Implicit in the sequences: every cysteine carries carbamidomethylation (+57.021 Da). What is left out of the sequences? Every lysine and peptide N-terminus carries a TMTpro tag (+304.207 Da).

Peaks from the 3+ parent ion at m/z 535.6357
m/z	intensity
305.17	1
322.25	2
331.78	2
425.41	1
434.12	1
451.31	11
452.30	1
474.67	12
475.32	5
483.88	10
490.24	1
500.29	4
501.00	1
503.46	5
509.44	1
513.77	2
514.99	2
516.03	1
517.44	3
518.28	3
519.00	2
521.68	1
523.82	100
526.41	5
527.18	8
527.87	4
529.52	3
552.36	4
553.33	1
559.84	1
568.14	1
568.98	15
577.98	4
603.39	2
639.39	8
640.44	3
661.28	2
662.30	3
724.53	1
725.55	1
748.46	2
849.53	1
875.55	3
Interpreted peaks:
m/z 451.31: y1 +K
m/z 552.36: y2 +T
m/z 639.39: y3 +S
m/z 483.88: b7 2+
m/z 527.18: b8 2+ +S
m/z 577.98: b9 2+ +T
m/z 474.67: b7-H2O 2+
m/z 568.98: b9-H2O 2+
m/z 452.30: y1 isotope
m/z 553.33: y2 isotope
m/z 640.44: y3 isotope
Proposed peptide: TTSEGSVSTK
Confidence: strong, 90%
Chemical formula: C55[13C]14H119N13[15N]4O25
Calculated monoisotopic mass: 1603.8914 Da
Protein: Raftlin (RFTN1, Q14699)
Neutral mass: 1603.885 Da
Residues the ladder does not order: T1-V7

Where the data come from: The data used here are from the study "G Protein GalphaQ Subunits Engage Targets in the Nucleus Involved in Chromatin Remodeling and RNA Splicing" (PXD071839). The sample under study is from Homo sapiens. Proteolysis was carried out with trypsin. Fragmentation: CID; instrument: Orbitrap Fusion. Expect fragment mass errors of up to 0.5 m/z.